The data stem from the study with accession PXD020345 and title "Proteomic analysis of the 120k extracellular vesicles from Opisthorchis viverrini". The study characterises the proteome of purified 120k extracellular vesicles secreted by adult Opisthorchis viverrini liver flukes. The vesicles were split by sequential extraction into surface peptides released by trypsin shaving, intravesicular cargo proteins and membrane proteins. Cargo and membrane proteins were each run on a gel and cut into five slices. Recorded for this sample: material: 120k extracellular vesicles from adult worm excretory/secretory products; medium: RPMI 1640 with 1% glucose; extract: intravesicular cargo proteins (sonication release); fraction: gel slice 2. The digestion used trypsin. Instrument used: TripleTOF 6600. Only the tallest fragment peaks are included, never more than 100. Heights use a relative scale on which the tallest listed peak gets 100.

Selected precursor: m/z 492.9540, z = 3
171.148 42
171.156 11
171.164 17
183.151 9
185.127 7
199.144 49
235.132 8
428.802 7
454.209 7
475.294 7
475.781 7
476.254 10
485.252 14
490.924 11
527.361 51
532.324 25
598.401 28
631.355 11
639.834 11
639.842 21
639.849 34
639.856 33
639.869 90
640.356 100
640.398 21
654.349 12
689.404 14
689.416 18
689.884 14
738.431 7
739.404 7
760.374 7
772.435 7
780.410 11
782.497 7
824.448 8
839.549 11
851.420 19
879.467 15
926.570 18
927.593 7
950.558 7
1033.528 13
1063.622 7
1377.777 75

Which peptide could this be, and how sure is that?
VVSQHSGALAPIAVK
Estimated confidence: very high, 99%

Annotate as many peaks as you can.
1377.777 → y14
527.361 → y5
199.144 → b2
171.148 → a2
639.856 → y13(2+)
598.401 → y6
532.324 → y11(2+)
926.570 → y10
879.467 → b9
689.404 → y14(2+)
631.355 → y13-NH3(2+)
839.549 → y9
185.127 → int AL
782.497 → y8
1063.622 → y11